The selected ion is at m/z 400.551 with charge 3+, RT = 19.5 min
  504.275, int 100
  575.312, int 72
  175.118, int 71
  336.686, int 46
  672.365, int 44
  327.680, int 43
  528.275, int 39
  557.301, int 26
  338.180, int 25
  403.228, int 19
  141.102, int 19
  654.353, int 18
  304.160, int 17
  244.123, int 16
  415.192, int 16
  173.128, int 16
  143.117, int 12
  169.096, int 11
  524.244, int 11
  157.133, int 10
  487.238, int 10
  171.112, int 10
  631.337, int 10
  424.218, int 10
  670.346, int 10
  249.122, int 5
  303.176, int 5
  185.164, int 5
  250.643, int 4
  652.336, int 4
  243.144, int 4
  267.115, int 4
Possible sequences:
* NKDGIPATVER (very strong, 99%)
Elemental formula: C50H86N16O18; Theoretical neutral mass: 1198.6306 Da; Explained intensity: 80%; Cleavages seen: 8 of 10; Order not fixed by the main ion series: N1-K2, D3-G4
Assigned peaks:
  504.275, int 100 (y4)
  575.312, int 72 (y5)
  175.118, int 71 (y1)
  336.686, int 46 (y6^2+)
  672.365, int 44 (y6)
  327.680, int 43 (y6-H2O^2+)
  528.275, int 39 (b5)
  557.301, int 26 (y5-H2O)
  338.180, int 25 (?)
  403.228, int 19 (y3)
  141.102, int 19 (int(PA-CO))
  654.353, int 18 (y6-H2O)
  304.160, int 17 (y2)
  244.123, int 16 (?)
  415.192, int 16 (b4)
  173.128, int 16 (?)
  143.117, int 12 (int(GI-CO))
  169.096, int 11 (int(PA))
  524.244, int 11 (?)
  157.133, int 10 (?)
  487.238, int 10 (?)
  171.112, int 10 (int(GI))
  631.337, int 10 (?)
  424.218, int 10 (?)
  670.346, int 10 (?)
  249.122, int 5 (?)
  303.176, int 5 (?)
  185.164, int 5 (?)
  250.643, int 4 (?)
  652.336, int 4 (?)
  243.144, int 4 (b2)
  267.115, int 4 (?)

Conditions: Conditions of this sample: organism: Homo sapiens; material: dental calculus (ancient). Digest: trypsin. Data acquired on Q Exactive HF.